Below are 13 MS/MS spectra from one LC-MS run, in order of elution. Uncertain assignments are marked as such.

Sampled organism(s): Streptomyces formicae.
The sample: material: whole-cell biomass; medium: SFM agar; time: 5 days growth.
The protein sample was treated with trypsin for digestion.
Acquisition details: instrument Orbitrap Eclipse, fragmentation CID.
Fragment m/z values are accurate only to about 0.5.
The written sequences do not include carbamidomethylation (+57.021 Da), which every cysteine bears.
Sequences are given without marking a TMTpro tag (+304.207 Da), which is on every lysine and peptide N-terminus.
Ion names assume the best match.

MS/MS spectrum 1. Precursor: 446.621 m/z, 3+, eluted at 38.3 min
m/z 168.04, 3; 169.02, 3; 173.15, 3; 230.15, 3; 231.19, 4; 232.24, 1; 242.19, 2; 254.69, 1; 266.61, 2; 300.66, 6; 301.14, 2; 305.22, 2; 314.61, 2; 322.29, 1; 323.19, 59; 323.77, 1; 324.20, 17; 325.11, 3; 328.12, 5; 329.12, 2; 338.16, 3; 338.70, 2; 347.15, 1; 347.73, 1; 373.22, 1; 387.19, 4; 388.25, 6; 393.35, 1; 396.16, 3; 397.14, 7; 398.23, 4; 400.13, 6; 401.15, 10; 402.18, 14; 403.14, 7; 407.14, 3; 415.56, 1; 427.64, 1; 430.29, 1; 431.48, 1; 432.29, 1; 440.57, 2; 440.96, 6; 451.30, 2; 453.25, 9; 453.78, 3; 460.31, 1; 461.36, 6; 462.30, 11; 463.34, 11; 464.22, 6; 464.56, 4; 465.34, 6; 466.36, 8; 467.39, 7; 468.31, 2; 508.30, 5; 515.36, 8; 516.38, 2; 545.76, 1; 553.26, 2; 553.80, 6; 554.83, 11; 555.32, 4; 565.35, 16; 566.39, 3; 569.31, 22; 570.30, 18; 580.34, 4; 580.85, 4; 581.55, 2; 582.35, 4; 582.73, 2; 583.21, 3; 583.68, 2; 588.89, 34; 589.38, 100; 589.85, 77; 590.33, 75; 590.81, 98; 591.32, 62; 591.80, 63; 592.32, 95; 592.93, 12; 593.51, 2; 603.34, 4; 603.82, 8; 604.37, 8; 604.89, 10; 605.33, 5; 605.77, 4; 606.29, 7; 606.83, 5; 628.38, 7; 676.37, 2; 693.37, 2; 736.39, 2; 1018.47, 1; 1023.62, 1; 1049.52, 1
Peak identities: 508.30 y2 | 565.35 y3 | 693.37 y4 | 461.36 b1 | 323.19 b3++ | 515.36 b2-NH3 | 628.38 b3-NH3 | 516.38 b2-NH3 isotope | 566.39 y3 isotope
Likeliest peptide: RAIQGGK - 90%

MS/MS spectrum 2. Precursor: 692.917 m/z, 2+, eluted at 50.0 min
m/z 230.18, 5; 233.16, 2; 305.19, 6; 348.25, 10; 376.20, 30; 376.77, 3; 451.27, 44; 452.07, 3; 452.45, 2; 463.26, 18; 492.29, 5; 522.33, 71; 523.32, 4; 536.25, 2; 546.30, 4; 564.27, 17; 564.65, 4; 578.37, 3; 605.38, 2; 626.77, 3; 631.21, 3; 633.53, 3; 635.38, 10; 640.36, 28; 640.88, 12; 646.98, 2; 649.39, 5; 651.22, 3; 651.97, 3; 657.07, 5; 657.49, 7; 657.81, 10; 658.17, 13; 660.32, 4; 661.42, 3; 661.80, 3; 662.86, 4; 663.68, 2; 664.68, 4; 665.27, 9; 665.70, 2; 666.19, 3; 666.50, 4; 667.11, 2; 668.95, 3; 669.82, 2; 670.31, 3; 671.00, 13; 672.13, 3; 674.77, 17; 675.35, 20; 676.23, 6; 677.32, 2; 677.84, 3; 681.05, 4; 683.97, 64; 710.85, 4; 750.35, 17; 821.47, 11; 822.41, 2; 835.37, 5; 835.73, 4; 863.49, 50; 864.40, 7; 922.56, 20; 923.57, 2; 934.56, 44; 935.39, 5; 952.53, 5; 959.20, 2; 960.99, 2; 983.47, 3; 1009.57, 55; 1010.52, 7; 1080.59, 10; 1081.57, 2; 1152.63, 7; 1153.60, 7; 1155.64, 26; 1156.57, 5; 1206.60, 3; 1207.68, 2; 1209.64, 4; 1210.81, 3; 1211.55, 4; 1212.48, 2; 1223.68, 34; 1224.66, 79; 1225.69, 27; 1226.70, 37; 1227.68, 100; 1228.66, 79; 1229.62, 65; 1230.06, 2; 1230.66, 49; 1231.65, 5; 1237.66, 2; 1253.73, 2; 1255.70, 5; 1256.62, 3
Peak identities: 451.27 y1 | 522.33 y2 | 635.38 y3 | 821.47 y5 | 922.56 y6 | 1009.57 y7 | 376.20 b1 | 463.26 b2 | 564.27 b3 | 750.35 b5 | 863.49 b6 | 934.56 b7 | 546.30 b3-H2O | 675.35 b4-H2O | 348.25 a1 | 536.25 a3 | 683.97 prec-H2O++ | 523.32 y2 isotope | 676.23 b4-H2O isotope | 822.41 y5 isotope | 864.40 b6 isotope | 923.57 y6 isotope | 935.39 b7 isotope | 1010.52 y7 isotope
Likeliest peptide: ASTEGIAK - 80%

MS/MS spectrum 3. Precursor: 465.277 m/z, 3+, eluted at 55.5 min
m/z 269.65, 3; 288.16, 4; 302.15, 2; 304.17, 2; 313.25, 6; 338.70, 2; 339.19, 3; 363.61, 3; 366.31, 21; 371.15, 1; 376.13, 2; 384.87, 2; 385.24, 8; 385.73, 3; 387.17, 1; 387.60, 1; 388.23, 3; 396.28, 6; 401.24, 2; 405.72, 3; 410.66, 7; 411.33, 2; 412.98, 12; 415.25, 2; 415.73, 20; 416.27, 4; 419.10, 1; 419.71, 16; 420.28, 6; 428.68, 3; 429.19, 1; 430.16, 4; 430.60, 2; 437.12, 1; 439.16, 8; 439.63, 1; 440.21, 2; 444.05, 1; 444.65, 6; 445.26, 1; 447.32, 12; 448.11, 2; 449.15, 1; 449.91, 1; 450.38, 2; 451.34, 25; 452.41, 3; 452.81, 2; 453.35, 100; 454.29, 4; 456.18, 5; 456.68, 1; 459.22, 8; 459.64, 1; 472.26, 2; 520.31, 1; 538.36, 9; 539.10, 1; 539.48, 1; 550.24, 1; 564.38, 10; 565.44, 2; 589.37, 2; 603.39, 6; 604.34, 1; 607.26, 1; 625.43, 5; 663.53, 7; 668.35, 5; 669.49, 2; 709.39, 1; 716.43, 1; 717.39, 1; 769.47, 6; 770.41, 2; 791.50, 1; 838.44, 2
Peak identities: 451.34 y1 | 538.36 y2 | 269.65 y2++ | 625.43 y3 | 313.25 y3++ | 668.35 b3 | 769.47 b4 | 385.24 b4++ | 472.26 b6++ | 419.71 b5-H2O++ | 452.41 y1 isotope | 669.49 b3 isotope | 770.41 b4 isotope
Likeliest peptide: LSYTSSK - 90%

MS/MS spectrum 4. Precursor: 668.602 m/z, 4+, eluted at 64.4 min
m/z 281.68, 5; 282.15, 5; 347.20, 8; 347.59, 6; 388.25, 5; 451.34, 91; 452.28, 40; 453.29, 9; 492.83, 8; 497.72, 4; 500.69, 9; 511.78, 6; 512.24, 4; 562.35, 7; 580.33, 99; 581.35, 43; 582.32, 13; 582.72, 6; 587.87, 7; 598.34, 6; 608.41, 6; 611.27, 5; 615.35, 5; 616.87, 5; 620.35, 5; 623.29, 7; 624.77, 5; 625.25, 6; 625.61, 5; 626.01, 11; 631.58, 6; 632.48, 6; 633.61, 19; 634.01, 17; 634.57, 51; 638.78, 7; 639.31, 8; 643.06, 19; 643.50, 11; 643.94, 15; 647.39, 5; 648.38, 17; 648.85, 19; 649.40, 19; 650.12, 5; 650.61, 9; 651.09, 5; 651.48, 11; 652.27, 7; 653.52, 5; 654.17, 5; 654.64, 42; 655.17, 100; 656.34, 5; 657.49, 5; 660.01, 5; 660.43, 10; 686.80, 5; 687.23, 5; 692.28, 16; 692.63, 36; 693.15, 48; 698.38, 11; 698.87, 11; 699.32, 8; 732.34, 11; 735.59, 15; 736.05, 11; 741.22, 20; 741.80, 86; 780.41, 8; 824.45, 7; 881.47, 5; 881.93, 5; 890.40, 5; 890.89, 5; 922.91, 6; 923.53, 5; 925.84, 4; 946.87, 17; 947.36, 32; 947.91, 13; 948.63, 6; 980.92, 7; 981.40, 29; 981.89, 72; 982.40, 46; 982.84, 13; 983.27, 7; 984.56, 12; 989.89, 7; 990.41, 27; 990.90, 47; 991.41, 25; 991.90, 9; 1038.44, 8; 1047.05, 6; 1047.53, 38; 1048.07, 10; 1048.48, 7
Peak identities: no ion series assigned
Likeliest peptide: no peptide assigned

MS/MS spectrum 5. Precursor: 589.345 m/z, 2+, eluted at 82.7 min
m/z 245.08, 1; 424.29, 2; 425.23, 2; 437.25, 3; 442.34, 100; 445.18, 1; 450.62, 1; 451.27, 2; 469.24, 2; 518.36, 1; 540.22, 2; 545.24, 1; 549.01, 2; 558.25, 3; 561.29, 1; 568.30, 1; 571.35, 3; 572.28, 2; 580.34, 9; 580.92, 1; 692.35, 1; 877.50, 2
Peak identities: no ion series assigned
Likeliest peptide: unknown

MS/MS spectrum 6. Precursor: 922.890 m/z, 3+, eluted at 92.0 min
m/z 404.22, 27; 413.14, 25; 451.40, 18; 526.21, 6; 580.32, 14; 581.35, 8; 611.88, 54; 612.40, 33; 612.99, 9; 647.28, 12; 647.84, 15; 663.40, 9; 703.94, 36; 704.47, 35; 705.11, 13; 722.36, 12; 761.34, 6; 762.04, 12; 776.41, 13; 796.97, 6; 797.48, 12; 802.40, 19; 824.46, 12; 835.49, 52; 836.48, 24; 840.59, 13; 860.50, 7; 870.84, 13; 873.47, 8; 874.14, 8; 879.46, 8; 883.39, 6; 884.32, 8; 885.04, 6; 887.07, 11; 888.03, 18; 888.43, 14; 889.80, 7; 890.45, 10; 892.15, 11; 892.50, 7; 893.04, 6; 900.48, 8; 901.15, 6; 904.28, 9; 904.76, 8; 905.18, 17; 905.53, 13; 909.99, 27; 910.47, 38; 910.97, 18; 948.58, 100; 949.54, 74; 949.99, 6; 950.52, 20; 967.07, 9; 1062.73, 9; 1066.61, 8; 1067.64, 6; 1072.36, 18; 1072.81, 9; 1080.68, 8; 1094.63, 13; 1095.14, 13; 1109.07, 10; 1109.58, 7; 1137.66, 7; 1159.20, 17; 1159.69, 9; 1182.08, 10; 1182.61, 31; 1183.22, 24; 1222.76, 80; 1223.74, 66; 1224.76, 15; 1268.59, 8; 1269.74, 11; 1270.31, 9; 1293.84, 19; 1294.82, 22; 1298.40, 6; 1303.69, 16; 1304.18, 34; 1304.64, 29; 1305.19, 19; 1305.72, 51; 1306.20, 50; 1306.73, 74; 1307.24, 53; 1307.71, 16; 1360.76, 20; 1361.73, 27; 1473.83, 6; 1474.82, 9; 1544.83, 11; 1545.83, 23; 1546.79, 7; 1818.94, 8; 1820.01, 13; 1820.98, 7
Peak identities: 451.40 y1 | 580.32 y2 | 1222.76 y5 | 611.88 y5++ | 1293.84 y6 | 703.94 y7++ | 761.34 y8++ | 797.48 y9++ | 1818.94 y11 | 910.47 y11++ | 967.07 y12++ | 1109.07 y16++ | 1182.61 y17++ | 404.22 b1 | 722.36 b5 | 835.49 b6 | 948.58 b7 | 1360.76 b11 | 1473.83 b12 | 1544.83 b13 | 1094.63 b16++ | 901.15 y11-H2O++ | 647.28 b4-H2O or y6++ | 836.48 b6 isotope | 949.54 b7 isotope | 1223.74 y5 isotope
Likeliest peptide: VFGGGIIPEADIAPLKEK - 99%

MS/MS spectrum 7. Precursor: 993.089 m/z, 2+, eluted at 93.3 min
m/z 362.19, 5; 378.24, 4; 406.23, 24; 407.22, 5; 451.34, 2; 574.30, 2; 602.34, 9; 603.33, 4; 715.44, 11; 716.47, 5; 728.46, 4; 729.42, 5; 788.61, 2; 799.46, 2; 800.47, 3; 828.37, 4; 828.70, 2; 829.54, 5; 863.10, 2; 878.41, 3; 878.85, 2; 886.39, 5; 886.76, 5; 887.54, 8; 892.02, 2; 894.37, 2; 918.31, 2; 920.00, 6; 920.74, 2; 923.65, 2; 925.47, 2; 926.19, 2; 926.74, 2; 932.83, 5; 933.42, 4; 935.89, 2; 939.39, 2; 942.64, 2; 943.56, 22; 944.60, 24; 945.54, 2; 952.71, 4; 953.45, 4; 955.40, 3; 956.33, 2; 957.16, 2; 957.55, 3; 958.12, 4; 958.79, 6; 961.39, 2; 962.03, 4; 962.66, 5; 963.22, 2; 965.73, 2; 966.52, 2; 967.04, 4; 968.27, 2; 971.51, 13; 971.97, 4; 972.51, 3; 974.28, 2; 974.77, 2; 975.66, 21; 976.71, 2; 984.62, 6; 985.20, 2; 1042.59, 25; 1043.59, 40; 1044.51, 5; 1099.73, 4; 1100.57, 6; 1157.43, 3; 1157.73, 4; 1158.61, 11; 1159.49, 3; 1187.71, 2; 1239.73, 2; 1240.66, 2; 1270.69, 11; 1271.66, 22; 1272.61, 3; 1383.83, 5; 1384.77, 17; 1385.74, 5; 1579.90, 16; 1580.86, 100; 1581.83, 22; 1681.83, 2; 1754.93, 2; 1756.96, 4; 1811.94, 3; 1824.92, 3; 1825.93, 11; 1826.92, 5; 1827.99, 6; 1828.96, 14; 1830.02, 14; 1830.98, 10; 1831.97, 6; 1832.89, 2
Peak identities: 728.46 y8 | 799.46 y9 | 1042.59 y12 | 1157.73 y13 | 1270.69 y14 | 1383.83 y15 | 1579.90 y17 | 406.23 b1 | 602.34 b3 | 715.44 b4 | 943.56 b6 | 1099.73 b8 | 1385.74 b12 | 925.47 b6-H2O | 1239.73 b10-H2O | 378.24 a1 | 574.30 a3 | 800.47 a5 | 1158.61 a9 | 407.22 b1 isotope | 603.33 b3 isotope | 716.47 b4 isotope
Likeliest peptide: TPVILDGVSAGAAALVAR - 99%

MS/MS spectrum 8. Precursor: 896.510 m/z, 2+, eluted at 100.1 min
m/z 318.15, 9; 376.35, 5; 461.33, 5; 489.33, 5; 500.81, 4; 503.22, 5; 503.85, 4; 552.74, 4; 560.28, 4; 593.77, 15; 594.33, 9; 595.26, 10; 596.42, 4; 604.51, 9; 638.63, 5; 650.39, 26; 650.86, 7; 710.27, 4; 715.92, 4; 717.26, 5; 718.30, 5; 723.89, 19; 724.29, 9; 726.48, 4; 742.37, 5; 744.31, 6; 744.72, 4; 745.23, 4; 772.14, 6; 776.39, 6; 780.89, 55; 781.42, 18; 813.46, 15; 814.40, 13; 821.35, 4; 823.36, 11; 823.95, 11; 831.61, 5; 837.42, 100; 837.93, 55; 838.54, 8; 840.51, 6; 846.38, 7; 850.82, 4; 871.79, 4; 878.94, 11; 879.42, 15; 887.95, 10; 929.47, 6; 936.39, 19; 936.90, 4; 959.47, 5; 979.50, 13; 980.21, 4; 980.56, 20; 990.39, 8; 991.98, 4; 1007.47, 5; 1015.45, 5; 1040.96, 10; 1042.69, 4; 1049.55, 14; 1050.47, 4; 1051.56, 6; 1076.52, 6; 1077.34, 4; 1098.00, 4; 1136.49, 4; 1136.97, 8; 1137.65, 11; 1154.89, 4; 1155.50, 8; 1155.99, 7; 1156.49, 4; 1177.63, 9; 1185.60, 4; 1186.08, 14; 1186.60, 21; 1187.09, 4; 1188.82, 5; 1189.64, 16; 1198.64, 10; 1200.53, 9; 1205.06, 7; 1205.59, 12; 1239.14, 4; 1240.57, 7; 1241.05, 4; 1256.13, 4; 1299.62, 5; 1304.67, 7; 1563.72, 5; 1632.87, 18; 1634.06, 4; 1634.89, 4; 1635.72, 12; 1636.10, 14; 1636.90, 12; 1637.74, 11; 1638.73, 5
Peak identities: 595.26 y3 | 742.37 y4 | 813.46 y5 | 376.35 b1 | 489.33 b2 | 604.51 b3 | 979.50 b6 | 724.29 y4-H2O | 846.38 b5-H2O | 461.33 a2 | 596.42 y3 isotope
Likeliest peptide: ALDLFDAFGSK - 90%

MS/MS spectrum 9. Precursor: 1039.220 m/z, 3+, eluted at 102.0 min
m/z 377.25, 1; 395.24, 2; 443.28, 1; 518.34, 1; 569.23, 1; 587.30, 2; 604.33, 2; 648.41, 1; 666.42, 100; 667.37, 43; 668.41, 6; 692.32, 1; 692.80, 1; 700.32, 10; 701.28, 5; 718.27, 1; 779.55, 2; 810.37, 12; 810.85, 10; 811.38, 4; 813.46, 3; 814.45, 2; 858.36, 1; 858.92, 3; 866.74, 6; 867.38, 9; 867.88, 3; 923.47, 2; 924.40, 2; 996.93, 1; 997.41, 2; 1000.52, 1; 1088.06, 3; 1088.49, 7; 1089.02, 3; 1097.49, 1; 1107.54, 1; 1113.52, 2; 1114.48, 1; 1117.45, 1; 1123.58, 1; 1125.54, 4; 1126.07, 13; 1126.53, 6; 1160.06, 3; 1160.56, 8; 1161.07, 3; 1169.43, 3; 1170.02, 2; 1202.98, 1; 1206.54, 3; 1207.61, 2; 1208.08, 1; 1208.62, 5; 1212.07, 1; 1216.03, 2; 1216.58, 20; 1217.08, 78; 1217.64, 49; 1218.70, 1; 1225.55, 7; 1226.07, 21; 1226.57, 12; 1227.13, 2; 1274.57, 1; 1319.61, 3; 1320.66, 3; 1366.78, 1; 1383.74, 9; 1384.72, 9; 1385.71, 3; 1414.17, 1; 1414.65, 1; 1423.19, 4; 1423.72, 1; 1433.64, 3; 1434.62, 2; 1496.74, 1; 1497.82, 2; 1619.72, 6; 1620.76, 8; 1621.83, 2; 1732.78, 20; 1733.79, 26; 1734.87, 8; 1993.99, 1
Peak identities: 666.42 y6 | 779.55 y7 | 923.47 y9 | 1383.74 y13 | 1320.66 y24++ | 1206.54 b9 | 1319.61 b10 | 1433.64 b11 | 1619.72 b12 | 810.37 b12++ | 1732.78 b13 | 867.38 b13++ | 1126.07 b18++ | 1226.07 b20++ | 1088.06 b17-H2O++ | 1160.06 b19-H2O++ | 1217.08 b20-H2O++ | 667.37 y6 isotope | 1207.61 b9 isotope | 1384.72 y13 isotope | 1434.62 b11 isotope | 1733.79 b13 isotope
Likeliest peptide: DGSQASEQVLNWLPYSLGSIPPTVPR - 99%

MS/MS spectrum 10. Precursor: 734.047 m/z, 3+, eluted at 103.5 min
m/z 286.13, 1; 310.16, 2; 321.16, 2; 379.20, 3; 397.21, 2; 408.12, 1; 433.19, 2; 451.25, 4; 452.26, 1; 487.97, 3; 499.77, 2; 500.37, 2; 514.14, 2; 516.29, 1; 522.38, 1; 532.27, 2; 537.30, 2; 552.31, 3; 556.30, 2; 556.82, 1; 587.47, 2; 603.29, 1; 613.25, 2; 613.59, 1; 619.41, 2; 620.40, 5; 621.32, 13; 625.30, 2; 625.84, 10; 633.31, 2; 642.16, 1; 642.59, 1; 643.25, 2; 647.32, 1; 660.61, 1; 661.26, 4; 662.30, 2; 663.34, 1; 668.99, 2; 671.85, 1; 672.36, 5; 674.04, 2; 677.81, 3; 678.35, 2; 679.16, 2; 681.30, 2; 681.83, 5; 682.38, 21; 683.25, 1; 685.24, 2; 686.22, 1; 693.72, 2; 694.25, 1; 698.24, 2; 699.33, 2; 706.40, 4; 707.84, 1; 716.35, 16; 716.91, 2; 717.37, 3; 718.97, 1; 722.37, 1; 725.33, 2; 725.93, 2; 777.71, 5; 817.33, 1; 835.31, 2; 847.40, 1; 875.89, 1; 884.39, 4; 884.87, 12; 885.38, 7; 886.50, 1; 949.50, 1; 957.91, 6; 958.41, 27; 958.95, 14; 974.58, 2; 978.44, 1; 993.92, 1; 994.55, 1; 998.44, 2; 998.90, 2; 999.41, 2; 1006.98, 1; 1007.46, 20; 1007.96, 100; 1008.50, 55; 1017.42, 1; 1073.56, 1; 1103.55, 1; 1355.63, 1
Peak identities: 885.38 b5 | 677.81 b10++ | 777.71 b12++ | 884.87 b14++ | 958.41 b15++ | 1007.96 b16++ | 886.50 b5 isotope
Likeliest peptide: FDNGFILDGAQADVFVPA - 90%

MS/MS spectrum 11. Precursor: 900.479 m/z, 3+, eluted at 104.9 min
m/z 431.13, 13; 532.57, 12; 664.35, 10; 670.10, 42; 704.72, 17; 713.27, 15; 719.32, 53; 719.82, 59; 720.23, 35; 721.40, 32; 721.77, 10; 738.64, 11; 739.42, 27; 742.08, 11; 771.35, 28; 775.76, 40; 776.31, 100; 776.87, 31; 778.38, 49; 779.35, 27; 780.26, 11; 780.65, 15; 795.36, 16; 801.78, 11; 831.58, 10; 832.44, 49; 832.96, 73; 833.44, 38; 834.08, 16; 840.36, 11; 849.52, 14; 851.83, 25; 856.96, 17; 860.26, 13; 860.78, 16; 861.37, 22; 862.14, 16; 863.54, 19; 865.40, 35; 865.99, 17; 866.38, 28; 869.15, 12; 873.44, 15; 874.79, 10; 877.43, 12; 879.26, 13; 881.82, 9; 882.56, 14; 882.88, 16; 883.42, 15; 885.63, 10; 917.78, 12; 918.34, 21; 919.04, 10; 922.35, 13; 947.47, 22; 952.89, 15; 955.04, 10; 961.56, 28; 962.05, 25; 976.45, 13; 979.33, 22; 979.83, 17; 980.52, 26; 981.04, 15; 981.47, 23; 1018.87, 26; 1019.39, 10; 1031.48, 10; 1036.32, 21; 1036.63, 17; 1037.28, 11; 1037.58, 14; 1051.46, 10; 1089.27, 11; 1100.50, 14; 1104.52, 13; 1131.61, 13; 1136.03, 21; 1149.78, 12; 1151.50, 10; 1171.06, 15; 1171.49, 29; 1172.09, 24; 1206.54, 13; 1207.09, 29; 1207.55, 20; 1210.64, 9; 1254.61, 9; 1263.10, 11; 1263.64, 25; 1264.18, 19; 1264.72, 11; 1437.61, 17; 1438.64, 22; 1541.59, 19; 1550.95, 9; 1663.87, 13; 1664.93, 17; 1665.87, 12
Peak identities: 664.35 y6 | 778.38 y8 | 865.40 y9 | 922.35 y10 | 979.33 y11 | 1036.63 y12 | 795.36 y17++ | 869.15 y18++ | 670.10 b10++ | 1437.61 b11 | 719.32 b11++ | 1550.95 b12 | 776.31 b12++ | 1663.87 b13 | 832.96 b13++ | 1171.06 b22++ | 1206.54 b23++ | 1263.10 b24++ | 1207.55 b9-H2O | 918.34 y19++ or b16++ | 961.56 b17++ or y11-H2O | 779.35 y8 isotope | 1664.93 b13 isotope
Likeliest peptide: ANDASTVFDLVILGGGSGGYAAALR - 99%

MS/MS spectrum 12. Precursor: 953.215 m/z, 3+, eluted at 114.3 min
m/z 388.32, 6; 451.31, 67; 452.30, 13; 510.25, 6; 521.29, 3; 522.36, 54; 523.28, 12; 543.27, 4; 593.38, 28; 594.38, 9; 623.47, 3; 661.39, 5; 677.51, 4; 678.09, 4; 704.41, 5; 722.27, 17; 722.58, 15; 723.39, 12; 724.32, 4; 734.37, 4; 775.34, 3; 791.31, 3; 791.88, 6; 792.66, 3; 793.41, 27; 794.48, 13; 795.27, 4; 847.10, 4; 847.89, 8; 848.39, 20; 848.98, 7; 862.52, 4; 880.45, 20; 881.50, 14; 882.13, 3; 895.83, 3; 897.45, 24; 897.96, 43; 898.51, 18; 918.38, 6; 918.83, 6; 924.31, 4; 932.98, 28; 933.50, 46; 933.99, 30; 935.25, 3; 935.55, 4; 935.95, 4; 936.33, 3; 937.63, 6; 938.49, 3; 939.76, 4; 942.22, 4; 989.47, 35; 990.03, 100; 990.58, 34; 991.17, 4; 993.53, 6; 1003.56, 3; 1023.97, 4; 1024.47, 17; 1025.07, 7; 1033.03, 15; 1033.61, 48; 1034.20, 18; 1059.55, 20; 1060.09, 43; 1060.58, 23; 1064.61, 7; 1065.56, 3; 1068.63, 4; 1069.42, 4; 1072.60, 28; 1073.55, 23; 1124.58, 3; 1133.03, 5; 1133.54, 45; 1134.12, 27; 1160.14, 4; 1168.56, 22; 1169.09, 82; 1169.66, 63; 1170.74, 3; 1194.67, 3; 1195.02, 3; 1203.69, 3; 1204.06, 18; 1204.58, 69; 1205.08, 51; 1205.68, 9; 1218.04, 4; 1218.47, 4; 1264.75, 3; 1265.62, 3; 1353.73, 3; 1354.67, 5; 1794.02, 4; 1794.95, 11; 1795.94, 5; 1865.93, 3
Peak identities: 451.31 y1 | 522.36 y2 | 593.38 y3 | 722.58 y4 | 793.41 y5 | 880.45 y6 | 993.53 y7 | 1064.61 y8 | 661.39 b3 | 1072.60 b6 | 1169.66 b7 | 1353.73 b9 | 848.39 b12++ | 1794.02 b13 | 897.96 b13++ | 933.50 b14++ | 990.03 b15++ | 1033.03 b16++ | 1068.63 b17++ | 1133.54 b18++ | 1169.09 b19++ | 1204.58 b20++ | 704.41 y4-H2O | 862.52 y6-H2O | 1059.55 b17-H2O++ | 452.30 y1 isotope | 523.28 y2 isotope | 594.38 y3 isotope | 794.48 y5 isotope | 881.50 y6 isotope | 1065.56 y8 isotope | 1073.55 b6 isotope | 1170.74 b7 isotope
Likeliest peptide: LQDPWQPALLDLVALSAEAAK - 99%

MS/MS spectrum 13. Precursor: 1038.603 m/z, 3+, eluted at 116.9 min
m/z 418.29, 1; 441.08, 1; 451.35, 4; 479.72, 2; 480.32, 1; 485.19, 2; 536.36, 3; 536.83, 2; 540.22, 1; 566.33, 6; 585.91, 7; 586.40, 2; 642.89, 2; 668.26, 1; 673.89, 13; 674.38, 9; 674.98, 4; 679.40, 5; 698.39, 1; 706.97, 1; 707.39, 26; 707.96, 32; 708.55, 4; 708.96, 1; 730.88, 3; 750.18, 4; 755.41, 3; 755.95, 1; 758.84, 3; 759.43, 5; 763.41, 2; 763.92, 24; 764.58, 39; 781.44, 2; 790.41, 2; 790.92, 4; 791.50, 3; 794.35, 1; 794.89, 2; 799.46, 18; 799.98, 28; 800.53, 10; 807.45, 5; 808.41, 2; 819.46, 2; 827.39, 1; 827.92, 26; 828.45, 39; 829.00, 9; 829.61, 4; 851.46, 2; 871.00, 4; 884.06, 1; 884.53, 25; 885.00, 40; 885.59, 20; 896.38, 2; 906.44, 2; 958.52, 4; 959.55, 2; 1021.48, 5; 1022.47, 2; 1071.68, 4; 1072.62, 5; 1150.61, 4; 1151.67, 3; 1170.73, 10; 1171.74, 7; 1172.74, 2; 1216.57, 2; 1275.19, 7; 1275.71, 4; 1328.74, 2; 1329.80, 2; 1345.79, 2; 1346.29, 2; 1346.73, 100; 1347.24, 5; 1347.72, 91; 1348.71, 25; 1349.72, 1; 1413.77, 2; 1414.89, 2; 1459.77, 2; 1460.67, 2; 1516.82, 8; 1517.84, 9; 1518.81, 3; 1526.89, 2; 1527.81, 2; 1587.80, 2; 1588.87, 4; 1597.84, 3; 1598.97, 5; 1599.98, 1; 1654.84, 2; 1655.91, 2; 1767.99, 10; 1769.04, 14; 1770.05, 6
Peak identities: no ion series assigned
Likeliest peptide: not identified